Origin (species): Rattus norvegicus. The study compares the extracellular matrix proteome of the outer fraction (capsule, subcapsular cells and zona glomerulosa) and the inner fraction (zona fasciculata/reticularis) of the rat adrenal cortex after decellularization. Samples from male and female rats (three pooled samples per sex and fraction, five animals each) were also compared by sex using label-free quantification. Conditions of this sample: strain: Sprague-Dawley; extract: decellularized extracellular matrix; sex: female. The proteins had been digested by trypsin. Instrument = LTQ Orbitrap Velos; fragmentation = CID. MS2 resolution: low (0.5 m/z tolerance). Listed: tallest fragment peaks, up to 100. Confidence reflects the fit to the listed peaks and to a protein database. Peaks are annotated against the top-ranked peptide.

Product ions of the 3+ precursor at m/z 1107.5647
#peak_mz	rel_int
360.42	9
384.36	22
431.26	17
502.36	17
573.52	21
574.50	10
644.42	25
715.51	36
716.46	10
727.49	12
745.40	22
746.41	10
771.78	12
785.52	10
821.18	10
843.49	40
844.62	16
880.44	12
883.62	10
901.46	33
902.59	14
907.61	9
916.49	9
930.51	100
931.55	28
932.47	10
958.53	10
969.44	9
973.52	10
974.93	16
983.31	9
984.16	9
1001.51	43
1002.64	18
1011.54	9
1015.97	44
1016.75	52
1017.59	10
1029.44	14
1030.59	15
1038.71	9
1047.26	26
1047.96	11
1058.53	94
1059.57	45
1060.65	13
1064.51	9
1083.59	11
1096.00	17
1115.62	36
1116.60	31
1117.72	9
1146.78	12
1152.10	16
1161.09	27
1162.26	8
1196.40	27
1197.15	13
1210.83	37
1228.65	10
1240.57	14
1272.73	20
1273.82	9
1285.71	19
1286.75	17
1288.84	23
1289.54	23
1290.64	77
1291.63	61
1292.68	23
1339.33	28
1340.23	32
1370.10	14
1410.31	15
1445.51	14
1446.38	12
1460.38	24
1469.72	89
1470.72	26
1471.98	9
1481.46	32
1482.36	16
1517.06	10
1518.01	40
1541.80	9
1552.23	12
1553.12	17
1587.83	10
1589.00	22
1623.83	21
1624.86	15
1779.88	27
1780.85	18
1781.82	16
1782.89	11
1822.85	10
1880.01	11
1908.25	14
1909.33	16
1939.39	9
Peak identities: 431.26 (y5), 502.36 (y6), 644.42 (y8), 715.51 (y9), 843.49 (y10), 930.51 (y11), 1001.51 (y12), 1058.53 (y13), 1115.62 (y14), 1228.65 (y15), 1285.71 (y16), 1541.80 (y20), 821.18 (y21^2), 1015.97 (y25^2), 1146.78 (y28^2), 1210.83 (y30^2), 1288.84 (y32^2), 1370.10 (y33^2), 1469.72 (y35^2), 384.36 (b5), 745.40 (b8), 901.46 (b10), 958.53 (b11), 1290.64 (b15), 1623.83 (b18), 1779.88 (b20), 983.31 (b23^2), 1047.26 (b25^2), 1196.40 (b29^2), 1339.33 (b32^2), 1410.31 (b34^2), 1481.46 (b36^2), 1552.23 (b38^2), 1587.83 (b39^2), 1011.54 (b12-H2O), 1272.73 (b15-H2O), 716.46 (y9 M+1), 746.41 (b8 M+1), 844.62 (y10 M+1), 902.59 (b10 M+1), 931.55 (y11 M+1), 1002.64 (y12 M+1), 1059.57 (y13 M+1), 1116.60 (y14 M+1), 1273.82 (b15-H2O M+1), 1286.75 (y16 M+1), 1291.63 (b15 M+1), 1624.86 (b18 M+1), 1780.85 (b20 M+1)
Putative peptide: GGVGIPTYGVGAGGFP(ox)GYGVGAGAGLGGASQAAAAAAAAK
Certainty: 70%
Competing matches: none